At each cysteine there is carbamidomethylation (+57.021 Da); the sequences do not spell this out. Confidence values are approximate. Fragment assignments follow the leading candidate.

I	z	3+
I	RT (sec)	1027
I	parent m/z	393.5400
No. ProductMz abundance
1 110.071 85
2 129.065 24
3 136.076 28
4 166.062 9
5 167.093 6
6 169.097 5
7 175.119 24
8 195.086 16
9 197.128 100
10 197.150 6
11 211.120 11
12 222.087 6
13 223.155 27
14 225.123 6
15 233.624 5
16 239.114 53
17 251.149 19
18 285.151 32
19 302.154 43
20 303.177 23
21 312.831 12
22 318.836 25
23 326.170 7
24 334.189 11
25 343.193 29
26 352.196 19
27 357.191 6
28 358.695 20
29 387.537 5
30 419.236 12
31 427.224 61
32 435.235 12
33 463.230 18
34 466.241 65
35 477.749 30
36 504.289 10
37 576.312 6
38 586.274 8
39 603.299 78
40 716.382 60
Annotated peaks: [(110.071, "imm. H"), (136.076, "imm. Y"), (175.119, "y1"), (197.128, "a2"), (211.120, "int(TH-CO)"), (223.155, "int(HI-CO)"), (225.123, "b2"), (233.624, "y3^2"), (239.114, "int(TH)"), (251.149, "int(HI)"), (285.151, "y6^3"), (302.154, "y4^2"), (303.177, "y2"), (318.836, "y7^3"), (326.170, "b3"), (334.189, "int(ITH-H2O)"), (352.196, "int(ITH)"), (357.191, "b6^2"), (358.695, "y5^2"), (387.537, "precursor-H2O^3"), (427.224, "y6^2"), (435.235, "a4"), (463.230, "b4"), (466.241, "y3"), (477.749, "y7^2"), (576.312, "b5"), (586.274, "y4-NH3"), (603.299, "y4"), (716.382, "y5")]
Rank 1: (-18.01)-EITHIHYQR, 70%
Measured neutral mass: 1177.598 Da

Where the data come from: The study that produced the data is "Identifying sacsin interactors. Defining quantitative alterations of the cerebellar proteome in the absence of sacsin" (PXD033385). The study covers Homo sapiens and Mus musculus. Conditions of this sample: strain: C57BL/6; material: cerebellum; genotype: wild type; extract: whole tissue lysate (8 M urea); method: Orbitrap Exploris 480. The protein sample was treated with trypsin for digestion. Fragmentation = HCD.